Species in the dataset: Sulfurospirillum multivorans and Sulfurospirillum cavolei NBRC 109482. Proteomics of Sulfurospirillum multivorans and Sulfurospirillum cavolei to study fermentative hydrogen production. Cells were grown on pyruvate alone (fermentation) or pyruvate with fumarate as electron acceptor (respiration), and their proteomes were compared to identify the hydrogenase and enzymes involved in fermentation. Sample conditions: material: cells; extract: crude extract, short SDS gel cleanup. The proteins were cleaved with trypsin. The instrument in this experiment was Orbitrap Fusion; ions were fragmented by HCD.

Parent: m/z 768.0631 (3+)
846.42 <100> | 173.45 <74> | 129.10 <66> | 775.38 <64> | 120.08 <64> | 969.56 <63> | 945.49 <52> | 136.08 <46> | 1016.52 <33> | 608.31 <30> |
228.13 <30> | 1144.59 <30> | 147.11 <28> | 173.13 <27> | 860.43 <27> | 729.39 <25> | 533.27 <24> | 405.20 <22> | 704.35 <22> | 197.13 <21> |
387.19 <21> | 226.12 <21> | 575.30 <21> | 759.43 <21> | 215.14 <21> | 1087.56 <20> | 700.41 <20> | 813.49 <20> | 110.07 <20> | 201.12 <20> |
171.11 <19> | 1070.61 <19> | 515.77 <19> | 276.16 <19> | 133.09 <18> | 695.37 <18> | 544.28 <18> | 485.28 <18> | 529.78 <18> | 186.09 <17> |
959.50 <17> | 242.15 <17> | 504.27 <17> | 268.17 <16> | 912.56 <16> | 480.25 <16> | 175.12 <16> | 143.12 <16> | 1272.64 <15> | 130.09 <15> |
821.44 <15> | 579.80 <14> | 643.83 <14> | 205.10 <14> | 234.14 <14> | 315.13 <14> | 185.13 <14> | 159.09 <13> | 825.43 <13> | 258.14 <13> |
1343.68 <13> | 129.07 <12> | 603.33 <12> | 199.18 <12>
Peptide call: FGVSAAPVMVAGAGAAVAAEAVEEK
Reliability: 99%
Runners-up: none found
Mods: none
Precursor mass error: -0.0 ppm
Backbone bonds with an ion: 19 of 24
Neutral mass: 2301.167 Da
Peak annotations:
846.42 <100> (y8) | 173.45 <74> (none) | 129.10 <66> (y1-18) | 775.38 <64> (y7) | 120.08 <64> (imm F) | 969.56 <63> (none) | 945.49 <52> (y9) | 136.08 <46> (none) | 1016.52 <33> (y10) | 608.31 <30> (y13^2+) |
228.13 <30> (VAG internal) | 1144.59 <30> (y12) | 147.11 <28> (y1) | 173.13 <27> (none) | 860.43 <27> (b9) | 729.39 <25> (b8) | 533.27 <24> (b6) | 405.20 <22> (y3) | 704.35 <22> (y6) | 197.13 <21> (PV internal) |
387.19 <21> (y3-18) | 226.12 <21> (none) | 575.30 <21> (y5) | 759.43 <21> (none) | 215.14 <21> (none) | 1087.56 <20> (b12) | 700.41 <20> (none) | 813.49 <20> (none) | 110.07 <20> (none) | 201.12 <20> (none) |
171.11 <19> (VA internal) | 1070.61 <19> (none) | 515.77 <19> (none) | 276.16 <19> (y2) | 133.09 <18> (none) | 695.37 <18> (none) | 544.28 <18> (y11^2+) | 485.28 <18> (none) | 529.78 <18> (none) | 186.09 <17> (GAG internal) |
959.50 <17> (b10) | 242.15 <17> (AAV internal) | 504.27 <17> (y4) | 268.17 <16> (APV internal) | 912.56 <16> (none) | 480.25 <16> (none) | 175.12 <16> (none) | 143.12 <16> (VA-28 internal) | 1272.64 <15> (y14) | 130.09 <15> (y1-17) |
821.44 <15> (none) | 579.80 <14> (none) | 643.83 <14> (none) | 205.10 <14> (b2) | 234.14 <14> (none) | 315.13 <14> (none) | 185.13 <14> (none) | 159.09 <13> (none) | 825.43 <13> (none) | 258.14 <13> (y2-18) |
1343.68 <13> (y15) | 129.07 <12> (AG internal) | 603.33 <12> (none) | 199.18 <12> (none)